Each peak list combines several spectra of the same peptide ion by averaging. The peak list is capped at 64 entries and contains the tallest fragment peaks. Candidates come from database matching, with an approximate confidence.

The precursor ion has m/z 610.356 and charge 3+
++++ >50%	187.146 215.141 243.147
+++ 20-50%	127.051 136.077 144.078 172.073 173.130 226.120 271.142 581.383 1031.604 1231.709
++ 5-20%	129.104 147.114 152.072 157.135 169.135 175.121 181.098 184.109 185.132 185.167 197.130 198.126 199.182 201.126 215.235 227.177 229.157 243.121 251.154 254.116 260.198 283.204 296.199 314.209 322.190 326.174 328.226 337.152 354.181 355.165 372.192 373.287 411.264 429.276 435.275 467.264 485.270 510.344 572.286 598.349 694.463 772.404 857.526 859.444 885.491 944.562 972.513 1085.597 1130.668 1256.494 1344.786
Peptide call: [Carbamidomethyl]-NVTIITVSSYIAHLLK
How sure: confident, 99%
Elemental formula: C84H141N21O24; Theoretical neutral mass: 1828.0458 Da; Intensity explained: 78%; Protein match: Uncharacterized HTH-type transcriptional regulator YciT (yciT, P76034); Residues: 111-126; Order not fixed by the main ion series: none
Assignments:
m/z 129.10: y1-H2O
m/z 136.08: imm(Y)
m/z 144.08: a1
m/z 147.11: y1
m/z 157.14: int IA-CO
m/z 172.07: b1
m/z 173.13: int VT-CO
m/z 185.13: int IA
m/z 187.15: y3++
m/z 197.13: int TI-H2O
m/z 199.18: int II-CO
m/z 201.13: int VT
m/z 215.14: int TI
m/z 227.18: int II
m/z 243.15: a2
m/z 251.15: int HL
m/z 254.12: b2-NH3
m/z 260.20: y2
m/z 271.14: b2
m/z 296.20: int VTI-H2O
m/z 314.21: int VTI
m/z 322.19: int IAH
m/z 328.23: int TII
m/z 354.18: b3-H2O
m/z 355.17: b3-NH3
m/z 372.19: b3
m/z 373.29: y3
m/z 429.28: y7++
m/z 435.28: int IAHL
m/z 467.26: b4-H2O
m/z 485.27: b4
m/z 510.34: y4
m/z 581.38: y5
m/z 598.35: b5
m/z 694.46: y6
m/z 857.53: y7
m/z 885.49: b8
m/z 944.56: y8
m/z 1031.60: y9
m/z 1130.67: y10
m/z 1231.71: y11
m/z 1344.79: y12

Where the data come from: The sample originates from Escherichia coli. Fragmentation = HCD.